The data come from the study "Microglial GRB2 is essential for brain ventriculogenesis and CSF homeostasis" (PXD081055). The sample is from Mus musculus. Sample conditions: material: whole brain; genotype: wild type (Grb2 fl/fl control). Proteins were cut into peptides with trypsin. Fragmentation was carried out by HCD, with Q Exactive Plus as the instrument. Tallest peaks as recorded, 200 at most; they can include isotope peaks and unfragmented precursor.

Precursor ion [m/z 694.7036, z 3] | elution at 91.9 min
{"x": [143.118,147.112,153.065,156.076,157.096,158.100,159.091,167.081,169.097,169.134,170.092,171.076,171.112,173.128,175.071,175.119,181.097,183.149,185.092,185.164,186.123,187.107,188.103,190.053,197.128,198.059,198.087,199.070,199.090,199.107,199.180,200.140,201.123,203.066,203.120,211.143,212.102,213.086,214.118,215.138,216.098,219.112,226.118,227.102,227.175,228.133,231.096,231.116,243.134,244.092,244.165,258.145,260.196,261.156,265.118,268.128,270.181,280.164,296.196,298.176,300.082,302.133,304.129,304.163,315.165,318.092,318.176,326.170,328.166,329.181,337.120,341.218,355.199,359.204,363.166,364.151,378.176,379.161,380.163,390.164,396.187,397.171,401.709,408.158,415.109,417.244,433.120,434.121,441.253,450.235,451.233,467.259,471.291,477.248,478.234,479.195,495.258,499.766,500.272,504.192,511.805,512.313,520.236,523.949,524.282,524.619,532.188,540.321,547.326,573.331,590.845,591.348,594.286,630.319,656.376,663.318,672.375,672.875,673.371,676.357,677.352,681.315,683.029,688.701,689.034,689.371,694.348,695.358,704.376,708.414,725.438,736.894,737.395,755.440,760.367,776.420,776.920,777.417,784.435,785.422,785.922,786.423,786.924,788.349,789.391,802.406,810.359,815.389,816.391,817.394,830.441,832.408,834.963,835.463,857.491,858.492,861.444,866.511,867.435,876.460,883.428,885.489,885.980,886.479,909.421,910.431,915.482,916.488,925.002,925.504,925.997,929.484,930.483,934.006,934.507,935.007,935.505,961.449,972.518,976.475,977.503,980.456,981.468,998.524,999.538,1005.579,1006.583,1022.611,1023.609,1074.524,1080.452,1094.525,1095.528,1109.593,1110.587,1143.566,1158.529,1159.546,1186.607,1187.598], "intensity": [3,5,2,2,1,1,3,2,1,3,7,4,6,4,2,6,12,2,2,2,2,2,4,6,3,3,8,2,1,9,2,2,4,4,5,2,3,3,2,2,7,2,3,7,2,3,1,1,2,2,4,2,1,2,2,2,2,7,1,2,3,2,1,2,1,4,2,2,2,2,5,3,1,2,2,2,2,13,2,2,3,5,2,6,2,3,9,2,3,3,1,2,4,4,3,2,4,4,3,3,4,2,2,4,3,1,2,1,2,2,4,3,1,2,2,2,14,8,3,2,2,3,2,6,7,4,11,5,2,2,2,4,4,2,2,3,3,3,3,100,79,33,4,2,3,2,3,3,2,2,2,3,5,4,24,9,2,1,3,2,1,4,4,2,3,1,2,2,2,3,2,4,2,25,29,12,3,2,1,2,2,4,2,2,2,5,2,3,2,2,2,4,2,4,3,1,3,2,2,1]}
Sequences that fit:
- QSPTVPEYSAPSLPIRPSR | firm, 99%
Modified residues: none
Formula: C92H148N26O29
Calculated mass: 2081.0906 Da
Error: -0.8 ppm
Backbone bonds with an ion: 12 of 18
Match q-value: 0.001
Source protein: Synaptojanin-1 (Synj1, Q8CHC4)
Position in protein: 1052-1070
Neutral mass: 2081.089 Da
Peptide ends: one end was not made by the enzyme
Order not fixed by the main ion series: Q1-S2, P11-L13, P14-R16, P17-S18
Labelled peaks: 175.12 [y1], 359.20 [y3], 725.44 [y6], 1022.61 [y9], 511.81 [y9(2+)], 547.33 [y10(2+)], 590.85 [y11(2+)], 672.38 [y12(2+)], 736.89 [y13(2+)], 785.42 [y14(2+)], 834.96 [y15(2+)], 885.49 [y16(2+)], 934.01 [y17(2+)], 216.10 [b2], 708.41 [y6-NH3], 1005.58 [y9-NH3], 776.42 [y14-H2O(2+)], 925.00 [y17-H2O(2+)], 198.09 [b2-H2O], 199.07 [b2-NH3], 396.19 [b4-H2O], 397.17 [b4-NH3], 495.26 [b5-H2O], 188.10 [a2], 688.70 [prec-H2O(3+)], 157.10 [int. SP-CO], 167.08 [int. SP-H2O], 169.10 [int. AP], 169.13 [int. VP-CO], 171.11 [int. PT-CO], 173.13 [int. TV-CO], 181.10 [int. PT-H2O], 183.15 [int. LP-CO], 185.09 [int. SP], 197.13 [int. VP], 199.11 [int. PT], 201.12 [int. TV], 211.14 [int. LP], 227.10 [int. PE], 280.16 [int. PTV-H2O], 298.18 [int. PTV], 326.17 [int. VPE], 390.16 [int. PEY], 199.09 [b2-H2O M+1], 591.35 [y11(2+) M+1], 672.88 [y12(2+) M+1], 673.37 [y12(2+) M+2], 689.03 [prec-H2O(3+) M+1], 689.37 [prec-H2O(3+) M+2], 737.40 [y13(2+) M+1], 776.92 [y14-H2O(2+) M+1], 777.42 [y14-H2O(2+) M+2], 785.92 [y14(2+) M+1], 786.42 [y14(2+) M+2], 786.92 [y14(2+) M+3], 835.46 [y15(2+) M+1], 925.50 [y17-H2O(2+) M+1], 934.51 [y17(2+) M+1], 935.01 [y17(2+) M+2], 935.51 [y17(2+) M+3], 1006.58 [y9-NH3 M+1], 1023.61 [y9 M+1]